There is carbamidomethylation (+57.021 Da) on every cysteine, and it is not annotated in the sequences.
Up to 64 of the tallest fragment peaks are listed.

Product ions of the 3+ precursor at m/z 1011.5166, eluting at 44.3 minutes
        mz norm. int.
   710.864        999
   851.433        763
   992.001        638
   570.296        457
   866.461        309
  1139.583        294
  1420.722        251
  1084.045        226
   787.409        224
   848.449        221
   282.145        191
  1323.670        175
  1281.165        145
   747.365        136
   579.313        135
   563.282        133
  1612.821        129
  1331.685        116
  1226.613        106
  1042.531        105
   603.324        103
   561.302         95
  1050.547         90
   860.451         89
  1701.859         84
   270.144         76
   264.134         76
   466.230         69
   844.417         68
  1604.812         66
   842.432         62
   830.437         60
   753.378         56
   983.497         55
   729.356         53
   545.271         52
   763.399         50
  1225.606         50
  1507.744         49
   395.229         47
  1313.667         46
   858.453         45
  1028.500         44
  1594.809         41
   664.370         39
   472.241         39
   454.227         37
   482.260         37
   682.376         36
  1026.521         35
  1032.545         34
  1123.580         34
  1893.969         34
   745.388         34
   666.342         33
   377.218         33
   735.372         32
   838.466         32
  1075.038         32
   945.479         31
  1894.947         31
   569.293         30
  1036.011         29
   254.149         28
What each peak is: 603.324 y5, 787.409 y7 +PS, 858.453 y8 +A, 945.479 y9 +S, 1042.531 y10 +P, 1139.583 y11 +P, 570.296 y11²⁺, 1226.613 y12 +S, 1323.670 y13 +P, 1420.722 y14 +P, 710.864 y14²⁺, 1507.744 y15 +S, 1604.812 y16 +P, 1701.859 y17 +P, 851.433 y17²⁺, 992.001 y20²⁺ +PPS, 1084.045 y22²⁺ +PS, 1281.165 y26²⁺, 472.241 b5, 569.293 b6 +P, 666.342 b7 +P, 753.378 b8 +S, 866.461 b9 +L, 1050.547 b11 +PS, 1331.685 b14 +PPS, 1612.821 b17 +PPS, 1893.969 b20 +PPS, 842.432 y17-H2O²⁺, 983.497 y20-NH3²⁺, 1026.521 y21-H2O²⁺, 1075.038 y22-H2O²⁺, 270.144 b3-H2O, 454.227 b5-H2O, 735.372 b8-H2O, 848.449 b9-H2O, 1032.545 b11-H2O, 1313.667 b14-H2O, 1594.809 b17-H2O, 838.466 a9, 264.134 PSP-H2O internal, 282.145 PSP internal, 395.229 LPSP internal, 466.230 PSPPS internal, 482.260 PSLPS internal, 563.282 PSPPSP internal, 579.313 PSPPSL internal
Potential peptides: {"SSLPSPPSLPSPPSPPSPPSPPSAPSPPSFR": "99%"}
PTMs: none
Chemical formula: C138H210N34O43
Calculated mass: 3031.5291 Da
Precursor error: -0.4 ppm
Cleavages seen: 18 of 30
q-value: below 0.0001
From protein: Uncharacterized protein (NEZAVI_LOCUS11614, A0A9P0HJH7)
Residues: 44-74
Organism: Nezara viridula
Residues the ladder does not order: S1-S5, P10-S11, P12-S14, P25-S26, P27-R31

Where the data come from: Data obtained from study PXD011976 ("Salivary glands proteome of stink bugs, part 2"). The sample was prepared from Nezara viridula. Experimental condition: material: salivary glands; sex and stage: mature female; extract: soluble protein extract, trypsin digest. The digest was prepared with trypsin. MS instrument: Q Exactive Plus.